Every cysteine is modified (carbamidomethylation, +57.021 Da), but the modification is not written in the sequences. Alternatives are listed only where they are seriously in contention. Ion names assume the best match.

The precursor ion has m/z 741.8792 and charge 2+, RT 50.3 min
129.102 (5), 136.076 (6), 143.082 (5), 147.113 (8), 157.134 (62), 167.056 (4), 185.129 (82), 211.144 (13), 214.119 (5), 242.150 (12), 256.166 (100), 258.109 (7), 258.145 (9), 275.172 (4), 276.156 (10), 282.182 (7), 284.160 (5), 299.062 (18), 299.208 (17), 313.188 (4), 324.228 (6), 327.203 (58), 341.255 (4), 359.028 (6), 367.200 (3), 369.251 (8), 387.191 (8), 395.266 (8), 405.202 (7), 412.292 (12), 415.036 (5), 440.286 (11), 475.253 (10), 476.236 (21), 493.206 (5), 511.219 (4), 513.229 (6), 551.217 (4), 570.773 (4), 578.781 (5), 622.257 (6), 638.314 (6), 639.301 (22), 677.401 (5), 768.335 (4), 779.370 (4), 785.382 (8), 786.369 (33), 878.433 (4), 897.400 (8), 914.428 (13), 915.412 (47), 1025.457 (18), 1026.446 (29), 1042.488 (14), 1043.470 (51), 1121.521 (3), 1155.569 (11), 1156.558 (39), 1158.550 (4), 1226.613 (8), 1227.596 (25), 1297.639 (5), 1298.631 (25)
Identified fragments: 147.113 [y(1) +K]; 276.156 [y(2) +Q(deam)]; 405.202 [y(3) +E]; 476.236 [y(4) +A]; 639.301 [y(5) +Y]; 786.369 [y(6) +F]; 915.412 [y(7) +E]; 1043.470 [y(8) +Q]; 1156.558 [y(9) +L]; 578.781 [y(9)^2+]; 1227.596 [y(10) +A]; 1298.631 [y(11) +A]; 185.129 [b(2) +AL]; 256.166 [b(3) +A]; 327.203 [b(4) +A]; 440.286 [b(5) +L]; 129.102 [y(1)-18]; 258.145 [y(2)-18]; 387.191 [y(3)-18]; 897.400 [y(7)-18]; 1025.457 [y(8)-18]; 1026.446 [y(8)-17]; 513.229 [y(8)-18^2+]; 157.134 [a(2)]; 299.208 [a(4)]; 412.292 [a(5)]; 143.082 [AA internal]; 242.150 [LQ internal]; 258.109 [QE internal]; 313.188 [ALQ internal]; 369.251 [LAAL internal]; 511.219 [EFYA internal]; 136.076 [immonium Y]
Best match: ALAALQEFYAEQ(deam)K
Confidence: confident
Modified residues: deamidation on Q12
Theoretical neutral mass: 1481.7402 Da
Error: +2.5 ppm
Backbone bonds with an ion: 11 of 12
Protein: EEF1A lysine methyltransferase 1 (EEF1AKMT1, Q8WVE0)
Position in protein: 16-28
Species: Homo sapiens
Stretches of unproven order: A1-L2

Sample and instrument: The sample comes from Homo sapiens. Fragmentation method: HCD.